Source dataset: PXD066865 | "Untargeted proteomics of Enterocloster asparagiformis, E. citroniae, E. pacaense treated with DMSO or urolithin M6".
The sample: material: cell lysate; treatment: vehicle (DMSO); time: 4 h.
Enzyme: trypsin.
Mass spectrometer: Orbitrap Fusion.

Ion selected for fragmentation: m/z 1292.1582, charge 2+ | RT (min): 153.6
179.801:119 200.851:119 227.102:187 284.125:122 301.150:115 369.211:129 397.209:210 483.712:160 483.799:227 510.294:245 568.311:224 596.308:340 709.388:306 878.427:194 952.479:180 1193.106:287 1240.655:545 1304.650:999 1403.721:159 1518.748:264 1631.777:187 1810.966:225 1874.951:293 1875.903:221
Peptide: AGAPEGIIGWIDVPSLELTNEVM[Oxidation]R (prob. 90%)
Mods: oxidation on M23
Chemical formula: C114H183N29O37S
Matched intensity: 70%
Cleavages seen: 7 of 23
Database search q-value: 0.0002
Neutral mass: 2582.302 Da
Residues whose order the peaks leave open: A1-I7, G9-W10, P14-E17, L18-R24
Peaks accounted for:
| m/z | ion |
|---|---|
| 1304.650 | y(11) |
| 1240.655 | y(11)-CH4SO |
| 596.308 | b(7) |
| 709.388 | b(8) |
| 1874.951 | y(16) |
| 1518.748 | y(13) |
| 510.294 | internal PEGII |
| 568.311 | a(7) |
| 397.209 | internal PEGI |
| 878.427 | y(7) |
| 227.102 | internal PE |
| 952.479 | b(10) |
| 1403.721 | y(12) |
| 284.125 | internal PEG |